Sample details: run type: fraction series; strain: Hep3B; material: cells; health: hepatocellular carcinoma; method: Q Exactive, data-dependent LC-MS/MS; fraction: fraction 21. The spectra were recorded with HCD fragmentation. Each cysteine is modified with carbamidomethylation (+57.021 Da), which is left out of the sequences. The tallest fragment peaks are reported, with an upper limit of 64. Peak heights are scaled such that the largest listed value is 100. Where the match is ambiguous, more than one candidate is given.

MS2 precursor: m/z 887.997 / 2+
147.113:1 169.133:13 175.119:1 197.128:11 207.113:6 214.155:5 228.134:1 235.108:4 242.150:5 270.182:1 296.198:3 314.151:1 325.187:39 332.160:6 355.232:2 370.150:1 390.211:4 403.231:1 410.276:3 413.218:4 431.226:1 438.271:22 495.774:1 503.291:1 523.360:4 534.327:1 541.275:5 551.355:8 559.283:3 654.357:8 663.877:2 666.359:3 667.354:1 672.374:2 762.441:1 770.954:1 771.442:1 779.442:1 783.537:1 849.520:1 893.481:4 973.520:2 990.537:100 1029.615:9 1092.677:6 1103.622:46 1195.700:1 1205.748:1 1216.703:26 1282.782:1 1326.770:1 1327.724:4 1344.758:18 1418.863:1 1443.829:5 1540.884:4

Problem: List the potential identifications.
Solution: SFPVQILPNLYLGSAR
Reliability: 0.99
Alternatives: none close

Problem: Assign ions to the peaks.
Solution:
169.133	int PV-CO
175.119	y1+
197.128	int PV
207.113	a2+
214.155	int QI-CO
228.134	int VQ
235.108	b2+
242.150	int QI
314.151	b3-H2O+
325.187	int PVQ
332.160	b3+
355.232	int QIL
390.211	y4+
403.231	a4+
413.218	b4-H2O+
431.226	b4+
438.271	int PVQI
495.774	y9++
503.291	y5+
541.275	b5-H2O+
551.355	int PVQIL
559.283	b5+
654.357	b6-H2O+
663.877	y12-H2O++
666.359	y6+
672.374	b6+
762.441	y14-NH3++
770.954	y14++
779.442	y7+
893.481	y8+
973.520	y9-NH3+
990.537	y9+
1103.622	y10+
1216.703	y11+
1326.770	y12-H2O+
1327.724	y12-NH3+
1344.758	y12+
1443.829	y13+
1540.884	y14+